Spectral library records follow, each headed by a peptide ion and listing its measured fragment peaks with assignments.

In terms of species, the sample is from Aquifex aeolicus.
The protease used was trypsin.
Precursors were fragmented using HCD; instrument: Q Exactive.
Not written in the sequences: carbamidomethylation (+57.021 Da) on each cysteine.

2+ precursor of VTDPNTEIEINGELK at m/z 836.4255
m=152.1813 i=3
m=153.2033 i=4
m=173.1282 i=19 = a2
m=175.1190 i=4
m=182.2113 i=5
m=183.1123 i=14 = b2-H2O
m=184.1084 i=6 = internal PN-CO
m=185.0918 i=6 = internal DP-CO
m=193.0982 i=4
m=201.1230 i=20 = b2
m=212.1029 i=38 = internal PN
m=213.0870 i=7 = internal DP
m=244.1637 i=6
m=260.1969 i=20 = y2
m=269.2531 i=4
m=295.1402 i=5 = internal PNT-H2O
m=298.1409 i=19 = b3-H2O
m=301.1147 i=5 = internal NGE
m=303.2526 i=4
m=313.1512 i=18 = internal PNT
m=316.1506 i=11 = b3
m=327.1307 i=9 = internal DPN
m=345.1436 i=4
m=357.1762 i=4 = internal EIN
m=385.4608 i=4
m=389.2400 i=6 = y3
m=410.1670 i=6
m=414.1989 i=9 = internal EING
m=424.1805 i=8
m=425.1673 i=5
m=428.1781 i=10 = internal TDPN
m=442.1934 i=10 = internal PNTE
m=446.2613 i=15 = y4
m=539.2093 i=5
m=555.2815 i=11
m=560.3018 i=26 = y5
m=621.8206 i=5 = y11-NH3^2
m=628.3036 i=5
m=645.6796 i=5
m=661.3398 i=7
m=669.8491 i=47 = y12-H2O^2
m=670.3396 i=43 = y12-NH3^2
m=673.3832 i=24 = y6
m=678.8528 i=100 = y12^2
m=718.3570 i=5
m=718.8593 i=8
m=727.3623 i=9 = y13-H2O^2
m=727.8598 i=19 = y13-NH3^2
m=756.8592 i=4
m=757.3328 i=9 = b7
m=802.4323 i=58 = y7
m=827.9012 i=5 = precursor-NH3^2
m=870.4095 i=6 = b8
m=915.5149 i=67 = y8
m=1026.5446 i=5 = y9-H2O
m=1044.5548 i=46 = y9
m=1127.5854 i=6 = y10-H2O
m=1145.6024 i=51 = y10
m=1242.6185 i=6 = y11-NH3
m=1259.6461 i=34 = y11
m=1356.6997 i=65 = y12
m=1358.7289 i=7
m=1471.7200 i=21 = y13
Match confidence: secure

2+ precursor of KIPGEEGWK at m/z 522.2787
m=151.0411 i=4
m=167.0555 i=13
m=168.0550 i=6
m=169.0517 i=4
m=175.1192 i=9
m=183.1125 i=4
m=197.1644 i=9
m=212.1028 i=6
m=223.0680 i=4
m=224.1757 i=6 = b2-H2O
m=232.1401 i=9
m=235.1448 i=5
m=240.0975 i=40
m=241.0821 i=4
m=242.1862 i=9 = b2
m=248.1603 i=9
m=258.1085 i=16
m=272.1233 i=5
m=283.0502 i=4
m=284.1238 i=4 = internal PGE
m=285.6433 i=4
m=293.1123 i=8
m=299.0615 i=16
m=300.0620 i=29
m=301.0592 i=35
m=311.1707 i=9
m=339.1662 i=15
m=345.9769 i=4
m=346.9748 i=8
m=347.9727 i=7
m=360.0292 i=4
m=361.0271 i=4
m=362.0262 i=5
m=378.1759 i=5
m=379.7114 i=6
m=390.2130 i=5 = y3
m=395.2036 i=31
m=401.6902 i=24 = y7^2
m=413.1689 i=4 = internal PGEE
m=417.0351 i=5
m=418.0352 i=14
m=451.2070 i=5
m=506.2348 i=5
m=519.2572 i=4 = y4
m=524.2459 i=36
m=590.3257 i=5
m=628.2734 i=6
m=631.3445 i=4
m=656.2703 i=5 = internal PGEEGW
m=659.3084 i=12
m=661.3633 i=5
m=674.2819 i=4
m=687.3097 i=71 = y6-H2O
m=705.3206 i=7 = y6
m=758.4160 i=8
m=784.3608 i=4 = y7-H2O
m=786.3776 i=49
m=802.3724 i=100 = y7
m=819.4180 i=4
m=832.3833 i=5
m=845.4551 i=4
m=897.4102 i=5
m=915.4571 i=7 = y8
m=932.4832 i=4
Match confidence: secure

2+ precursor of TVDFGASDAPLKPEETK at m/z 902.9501
m=173.1290 i=48 = a2
m=175.1190 i=25
m=192.8261 i=13
m=198.2601 i=16
m=201.1236 i=30 = b2
m=212.9001 i=14
m=224.5501 i=15
m=248.1598 i=15 = y2
m=301.1949 i=13
m=316.1501 i=63 = b3
m=339.2408 i=25 = internal PLK
m=360.1584 i=25
m=391.1615 i=17 = internal DFGA
m=558.2783 i=25
m=587.3513 i=35
m=603.3002 i=100 = y5
m=631.3974 i=49
m=731.3934 i=21 = y6
m=745.3818 i=55 = y14^2
m=802.8939 i=45 = y15^2
m=885.4666 i=22
m=893.9530 i=20 = precursor-H2O^2
m=941.5397 i=55 = y8
m=1012.5678 i=50 = y9
m=1115.2667 i=20
m=1127.5905 i=24 = y10
m=1214.6293 i=49 = y11
m=1285.6613 i=24 = y12
m=1342.6847 i=35 = y13
m=1522.8357 i=19
m=1605.7896 i=23
Match confidence: secure

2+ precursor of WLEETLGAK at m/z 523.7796
m=159.0916 i=63 = Imm-W
m=160.0758 i=4
m=169.1333 i=20
m=170.0599 i=42
m=175.1188 i=4
m=185.1648 i=10
m=187.0863 i=10
m=197.1283 i=12 = internal TL-H2O
m=198.1286 i=3
m=200.1431 i=15
m=201.1232 i=21 = y2-NH3
m=213.1591 i=5
m=215.1385 i=3 = internal TL
m=218.1497 i=6 = y2
m=227.1539 i=9
m=229.1179 i=10
m=243.1338 i=3 = internal LE
m=255.1487 i=54
m=261.1558 i=4
m=272.1754 i=63 = a2
m=275.1710 i=27 = y3
m=283.1438 i=14
m=300.1721 i=8 = b2
m=301.0581 i=7
m=303.0563 i=3
m=310.2122 i=8
m=326.1705 i=3
m=329.1924 i=2
m=342.1303 i=4 = internal EET-H2O
m=360.1396 i=3 = internal EET
m=373.2197 i=4
m=388.2543 i=11 = y4
m=408.2243 i=9
m=408.7520 i=11
m=412.1852 i=5
m=455.2167 i=4
m=484.2523 i=3
m=489.3022 i=17 = y5
m=501.2699 i=6
m=502.2604 i=14
m=507.2935 i=8
m=508.7531 i=3
m=512.2354 i=4
m=513.2347 i=4
m=515.2656 i=11 = precursor-NH3^2
m=517.2987 i=3
m=530.2458 i=3
m=558.3058 i=4
m=583.2705 i=3
m=600.3297 i=9 = y6-H2O
m=614.8253 i=10
m=618.3446 i=23 = y6
m=620.3743 i=14
m=630.3830 i=3
m=698.3851 i=9
m=711.3638 i=3
m=719.4451 i=6
m=729.3763 i=22 = y7-H2O
m=731.3992 i=3
m=747.3872 i=100 = y7
m=815.4474 i=3
m=816.4973 i=14
m=860.4709 i=64 = y8
m=873.4606 i=3
Match confidence: secure

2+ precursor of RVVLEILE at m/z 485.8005
m=157.1082 i=10
m=157.1335 i=24
m=159.0916 i=6
m=175.1185 i=12
m=185.1287 i=7
m=185.1648 i=4
m=197.1276 i=4
m=199.1804 i=49
m=201.1221 i=4
m=201.1388 i=8
m=209.1397 i=3
m=215.1388 i=9
m=227.1008 i=3
m=227.1741 i=16
m=229.1339 i=6
m=233.1291 i=6
m=233.1635 i=3
m=235.1434 i=3
m=237.1340 i=7
m=243.1340 i=7 = y2-H2O
m=249.1594 i=41
m=254.1609 i=6
m=257.1281 i=29
m=260.1970 i=6
m=261.1435 i=24 = y2
m=262.1414 i=8
m=267.1080 i=3
m=275.1504 i=3
m=277.1542 i=23
m=311.1956 i=5
m=317.2183 i=7
m=330.1818 i=18
m=351.2133 i=10
m=356.1981 i=8
m=368.2299 i=4
m=375.2273 i=3
m=385.2553 i=26
m=426.2402 i=10
m=427.2361 i=6
m=430.3038 i=6
m=453.7208 i=8
m=467.2234 i=5
m=468.2702 i=15
m=468.3302 i=10 = b4
m=469.2565 i=29
m=475.7747 i=10
m=527.2748 i=3
m=566.2998 i=5
m=569.3803 i=7 = a5
m=597.3715 i=100 = b5
m=613.8510 i=6
m=621.3843 i=17
m=633.3059 i=3
m=657.4256 i=8
m=665.4370 i=3
m=682.4666 i=18
m=708.3954 i=5
m=710.4558 i=99 = b6
m=750.4237 i=8
m=786.4698 i=25
m=795.5442 i=23 = a7
m=823.5373 i=31 = b7
m=851.4724 i=32
m=950.5419 i=30
Match confidence: secure